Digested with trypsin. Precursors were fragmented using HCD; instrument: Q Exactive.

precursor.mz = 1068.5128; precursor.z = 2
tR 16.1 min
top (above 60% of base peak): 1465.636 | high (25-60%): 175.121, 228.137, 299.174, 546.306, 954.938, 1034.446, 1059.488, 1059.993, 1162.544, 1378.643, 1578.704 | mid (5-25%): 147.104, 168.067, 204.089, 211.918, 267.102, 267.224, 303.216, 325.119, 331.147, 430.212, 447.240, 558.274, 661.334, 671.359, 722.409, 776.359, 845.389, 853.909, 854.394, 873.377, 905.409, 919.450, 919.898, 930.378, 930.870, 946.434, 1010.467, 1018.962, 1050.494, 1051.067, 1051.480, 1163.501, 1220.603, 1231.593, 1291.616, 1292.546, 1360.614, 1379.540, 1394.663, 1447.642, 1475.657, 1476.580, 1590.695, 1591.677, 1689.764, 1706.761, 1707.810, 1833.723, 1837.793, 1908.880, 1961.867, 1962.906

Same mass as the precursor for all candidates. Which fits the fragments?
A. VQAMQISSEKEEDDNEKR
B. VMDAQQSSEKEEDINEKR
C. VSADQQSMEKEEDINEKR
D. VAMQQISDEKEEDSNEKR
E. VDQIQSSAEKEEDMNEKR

The peptide is VQAMQISSEKEEDDNEKR (A).

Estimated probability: 0.99
Marked peaks: y_12 at 1465.636 | prec-NH3^2 at 1059.993 | y_16^2 at 954.938 | y_13 at 1578.704 | b_3 at 299.174 | prec-H2O^2 at 1059.488 | b_2 at 228.137 | y_11 at 1378.643 | y_4 at 546.306 | y_9 at 1162.544 | y_8 at 1034.446 | y_1 at 175.121 | y_5 at 661.334 | y_2 at 303.216 | y_14 at 1706.761 | b_5 at 558.274 | y_7 at 905.409 | b_13 at 1475.657 | b_14 at 1590.695 | b_6 at 671.359 | internal QAM at 331.147 | y_14^2 at 853.909 | b_4 at 430.212 | b_17 at 1961.867 | y_16 at 1908.880 | y_17^2 at 1018.962 | y_6 at 776.359 | b_12 at 1360.614 | y_15 at 1837.793 | y_14-NH3^2 at 845.389 | b_11 at 1231.593 | y_17-NH3^2 at 1010.467 | y_14-NH3 at 1689.764 | y_12-H2O at 1447.642 | y_16-NH3^2 at 946.434